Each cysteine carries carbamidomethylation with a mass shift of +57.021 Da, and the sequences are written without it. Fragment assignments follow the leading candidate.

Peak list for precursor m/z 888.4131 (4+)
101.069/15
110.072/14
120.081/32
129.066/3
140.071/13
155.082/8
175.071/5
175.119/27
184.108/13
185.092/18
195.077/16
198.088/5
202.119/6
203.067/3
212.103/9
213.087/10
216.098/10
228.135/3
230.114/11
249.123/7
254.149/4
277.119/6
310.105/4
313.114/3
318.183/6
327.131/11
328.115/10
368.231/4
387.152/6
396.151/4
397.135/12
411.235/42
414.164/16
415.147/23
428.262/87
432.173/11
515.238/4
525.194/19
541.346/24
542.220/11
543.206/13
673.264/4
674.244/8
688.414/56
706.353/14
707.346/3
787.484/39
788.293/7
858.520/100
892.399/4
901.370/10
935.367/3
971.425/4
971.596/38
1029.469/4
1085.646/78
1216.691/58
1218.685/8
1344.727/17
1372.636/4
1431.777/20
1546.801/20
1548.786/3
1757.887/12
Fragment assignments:
m/z 175.119: y_1+
m/z 706.353: y_6+
m/z 892.399: y_8+
m/z 1029.469: y_9+
m/z 515.238: y_9++
m/z 277.119: b_2+
m/z 935.367: b_8+
m/z 249.123: a_2+
m/z 110.072: imm H
m/z 120.081: imm F
Best candidate: FEAMGFDHVYPPGTSVETTINDLHADFPESAR
Assignment confidence: 60%
Could also be: n/a
Precursor neutral mass: 3549.623 Da
Likely also present: QTDSQMNIAVFLPGVR, charge 2, m/z 888.46; its peaks: b_2+ 230.114, y_4+ 428.262, b_4+ 432.173, y_5+ 541.346, y_6+ 688.414, y_7+ 787.484, y_8+ 858.520, y_9+ 971.596, y_10+ 1085.646, y_13+ 1431.777, y_14+ 1546.801

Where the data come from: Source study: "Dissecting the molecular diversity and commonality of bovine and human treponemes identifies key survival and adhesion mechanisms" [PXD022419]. Sample conditions: organism: Treponema pedis; material: cell pellet. Proteolysis was carried out with trypsin. These spectra were measured on Q Exactive.